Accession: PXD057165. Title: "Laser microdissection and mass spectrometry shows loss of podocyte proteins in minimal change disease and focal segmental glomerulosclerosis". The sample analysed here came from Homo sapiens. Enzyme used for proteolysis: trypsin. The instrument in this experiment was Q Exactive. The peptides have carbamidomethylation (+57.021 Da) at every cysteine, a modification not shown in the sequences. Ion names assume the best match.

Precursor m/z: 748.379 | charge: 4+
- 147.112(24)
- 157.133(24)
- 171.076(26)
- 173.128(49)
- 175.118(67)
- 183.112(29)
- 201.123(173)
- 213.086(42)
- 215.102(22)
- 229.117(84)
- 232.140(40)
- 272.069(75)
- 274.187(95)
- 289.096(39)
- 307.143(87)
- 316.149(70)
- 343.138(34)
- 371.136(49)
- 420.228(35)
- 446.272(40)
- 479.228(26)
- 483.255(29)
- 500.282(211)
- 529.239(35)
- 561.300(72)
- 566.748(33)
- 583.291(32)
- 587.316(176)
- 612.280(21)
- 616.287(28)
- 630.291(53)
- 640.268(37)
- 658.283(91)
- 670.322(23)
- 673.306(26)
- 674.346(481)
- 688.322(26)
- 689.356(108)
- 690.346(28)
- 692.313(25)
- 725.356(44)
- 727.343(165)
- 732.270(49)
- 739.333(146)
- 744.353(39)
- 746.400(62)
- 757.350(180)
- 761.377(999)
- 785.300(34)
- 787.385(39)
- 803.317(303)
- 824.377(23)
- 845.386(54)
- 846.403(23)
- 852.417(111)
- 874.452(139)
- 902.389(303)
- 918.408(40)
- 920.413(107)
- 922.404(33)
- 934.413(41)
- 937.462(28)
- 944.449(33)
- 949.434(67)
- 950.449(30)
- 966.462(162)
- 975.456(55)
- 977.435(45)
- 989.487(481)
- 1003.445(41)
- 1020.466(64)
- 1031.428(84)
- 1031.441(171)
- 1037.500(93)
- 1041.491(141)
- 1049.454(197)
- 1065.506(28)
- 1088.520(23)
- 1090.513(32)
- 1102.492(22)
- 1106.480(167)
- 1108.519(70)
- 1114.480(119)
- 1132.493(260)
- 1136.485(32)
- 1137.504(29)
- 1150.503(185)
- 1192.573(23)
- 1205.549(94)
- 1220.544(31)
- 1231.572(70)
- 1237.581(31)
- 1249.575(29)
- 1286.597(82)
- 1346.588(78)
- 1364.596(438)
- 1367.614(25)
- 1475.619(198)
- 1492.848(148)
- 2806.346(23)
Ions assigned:
- 147.112: y1 +K
- 479.228: y4 +ACT
- 616.287: y5 +H
- 673.306: y6 +G
- 744.353: y7 +A
- 845.386: y8 +T
- 944.449: y9 +V
- 1286.597: y12 +PNM
- 2806.346: y25
- 688.322: b6
- 787.385: b7 +V
- 950.449: b8 +Y
- 1192.573: b10 +LE
- 1249.575: b11 +G
- 529.239: y10-H2O++
- 1231.572: b11-H2O
- 157.133: a2
Likeliest peptide: ALNDHHVYLEGTLLKPNMVTAGHACTK (prob. 90%)
Elemental formula: C130H208N38O39S2
Calculated monoisotopic mass: 2989.4902 Da
Intensity explained: 6%
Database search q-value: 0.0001
Source protein: Fructose-bisphosphate aldolase B (ALDOB, P05062)
Position in protein: 216-242